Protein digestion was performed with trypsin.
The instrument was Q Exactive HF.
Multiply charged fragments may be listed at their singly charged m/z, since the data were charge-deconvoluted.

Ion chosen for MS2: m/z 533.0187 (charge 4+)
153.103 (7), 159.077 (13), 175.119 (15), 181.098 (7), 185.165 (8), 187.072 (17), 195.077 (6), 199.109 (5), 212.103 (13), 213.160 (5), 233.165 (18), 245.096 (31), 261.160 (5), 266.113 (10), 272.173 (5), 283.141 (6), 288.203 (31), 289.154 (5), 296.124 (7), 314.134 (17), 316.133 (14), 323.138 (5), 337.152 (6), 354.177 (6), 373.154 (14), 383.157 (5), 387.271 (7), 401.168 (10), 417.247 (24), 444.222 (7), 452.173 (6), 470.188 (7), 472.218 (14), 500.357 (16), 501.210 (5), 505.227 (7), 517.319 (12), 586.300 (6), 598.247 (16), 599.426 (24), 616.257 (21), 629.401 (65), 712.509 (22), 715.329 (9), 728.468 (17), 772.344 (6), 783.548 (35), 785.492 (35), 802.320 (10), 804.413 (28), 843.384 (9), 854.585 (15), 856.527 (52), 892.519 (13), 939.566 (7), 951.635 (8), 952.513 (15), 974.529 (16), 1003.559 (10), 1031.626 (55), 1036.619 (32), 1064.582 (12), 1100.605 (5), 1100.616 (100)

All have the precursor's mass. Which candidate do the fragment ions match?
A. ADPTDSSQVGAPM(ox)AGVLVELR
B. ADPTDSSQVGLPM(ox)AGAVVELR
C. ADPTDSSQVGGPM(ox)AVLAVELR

Best fit: A
Matched b and y ion counts: 11 for A, 5 for B and 5 for C.

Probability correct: 99%
Assigned peaks:
159.077 → a2
175.119 → y1
187.072 → b2
266.113 → b3-H2O
288.203 → y2
296.124 → int(DPT-H2O)
314.134 → int(DPT)
316.133 → int(APM(ox))
373.154 → int(GAPM(ox))
401.168 → int(PTDS)
417.247 → y3
616.257 → int(PTDSSQ)
629.401 → y5
728.468 → y6
785.492 → y7
802.320 → b8
856.527 → y8
939.566 → y9-CH4SO
1003.559 → y9
1036.619 → y10-CH4SO
1100.616 → y10